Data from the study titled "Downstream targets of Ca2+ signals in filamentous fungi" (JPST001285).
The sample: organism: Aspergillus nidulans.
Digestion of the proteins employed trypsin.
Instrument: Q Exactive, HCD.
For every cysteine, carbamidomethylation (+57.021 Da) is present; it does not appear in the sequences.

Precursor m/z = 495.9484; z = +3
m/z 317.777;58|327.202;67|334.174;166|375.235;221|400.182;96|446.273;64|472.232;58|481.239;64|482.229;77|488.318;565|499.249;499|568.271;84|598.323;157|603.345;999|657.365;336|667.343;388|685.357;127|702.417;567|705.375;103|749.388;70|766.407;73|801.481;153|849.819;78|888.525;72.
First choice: VPTSNVSVVDLTVR
Est. probability: 0.98
Modifications: none
Molecular formula: C64H112N18O22
Calculated mass: 1484.8199 Da
Precursor mass error: +2.4 ppm
Share of listed intensity explained: 79%
Bonds covered: 7 of 13
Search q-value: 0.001
Neutral mass: 1484.823 Da
Residues the ladder does not order: V1-N5, T12-R14
Interpreted peaks:
ion	m/z
y5	603.345
y6	702.417
y4	488.318
b5	499.249
b7-H2O	667.343
y3	375.235
b6	598.323
y7	801.481
b7	685.357
PTSN internal	400.182
b5-NH3	482.229
b8-H2O	766.407
y8	888.525
b5-H2O	481.239